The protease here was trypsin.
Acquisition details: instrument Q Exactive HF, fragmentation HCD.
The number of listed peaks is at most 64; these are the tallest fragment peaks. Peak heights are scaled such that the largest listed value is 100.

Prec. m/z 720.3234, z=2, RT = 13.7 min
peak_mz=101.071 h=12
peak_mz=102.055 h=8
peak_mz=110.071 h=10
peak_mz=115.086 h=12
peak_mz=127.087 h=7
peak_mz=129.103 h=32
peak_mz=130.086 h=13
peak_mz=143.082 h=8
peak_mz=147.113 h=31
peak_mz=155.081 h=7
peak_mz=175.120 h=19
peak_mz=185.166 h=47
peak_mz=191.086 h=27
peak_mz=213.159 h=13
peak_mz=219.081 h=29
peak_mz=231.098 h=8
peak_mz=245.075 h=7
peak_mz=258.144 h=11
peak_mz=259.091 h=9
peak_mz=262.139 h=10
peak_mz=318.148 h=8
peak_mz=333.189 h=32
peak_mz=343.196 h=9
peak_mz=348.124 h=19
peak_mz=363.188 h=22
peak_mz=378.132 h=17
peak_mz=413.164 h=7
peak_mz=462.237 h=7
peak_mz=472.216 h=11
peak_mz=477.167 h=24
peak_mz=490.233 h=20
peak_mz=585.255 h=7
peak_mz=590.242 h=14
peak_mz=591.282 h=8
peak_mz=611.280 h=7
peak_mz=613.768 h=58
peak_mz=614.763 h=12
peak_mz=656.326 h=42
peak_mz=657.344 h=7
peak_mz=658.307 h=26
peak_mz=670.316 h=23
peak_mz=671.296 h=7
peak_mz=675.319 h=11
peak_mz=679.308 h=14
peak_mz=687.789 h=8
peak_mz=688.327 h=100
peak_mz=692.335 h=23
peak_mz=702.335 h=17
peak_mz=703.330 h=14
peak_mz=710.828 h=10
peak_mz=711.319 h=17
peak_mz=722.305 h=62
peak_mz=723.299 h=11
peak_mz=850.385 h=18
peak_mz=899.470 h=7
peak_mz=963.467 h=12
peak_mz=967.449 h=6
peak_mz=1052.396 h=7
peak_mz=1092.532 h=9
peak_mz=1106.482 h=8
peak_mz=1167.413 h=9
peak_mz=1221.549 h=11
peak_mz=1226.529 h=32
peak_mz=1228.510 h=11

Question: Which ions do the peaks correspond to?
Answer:
102.055  imm(E)
129.103  y1-H2O+
130.086  y1-NH3+
147.113  y1+
155.081  b2-CH4SO+
191.086  a2+
219.081  b2+
262.139  y2+
348.124  b3+
363.188  y3+
477.167  b4+
590.242  b5+
611.280  y10++
658.307  y6-CH4SO+
688.327  prec-CH4SO++
711.319  prec-H2O++
722.305  y6+
850.385  y7+
963.467  y8+
1092.532  y9+
1221.549  y10+

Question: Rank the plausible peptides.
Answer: M(ox)AEELKPM(ox)DTDK (0.99)

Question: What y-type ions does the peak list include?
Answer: y1, y2, y3, y6, y7, y8, y9 and y10.

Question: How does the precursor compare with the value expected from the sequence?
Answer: Computed m/z 720.3233, giving +0.2 ppm error.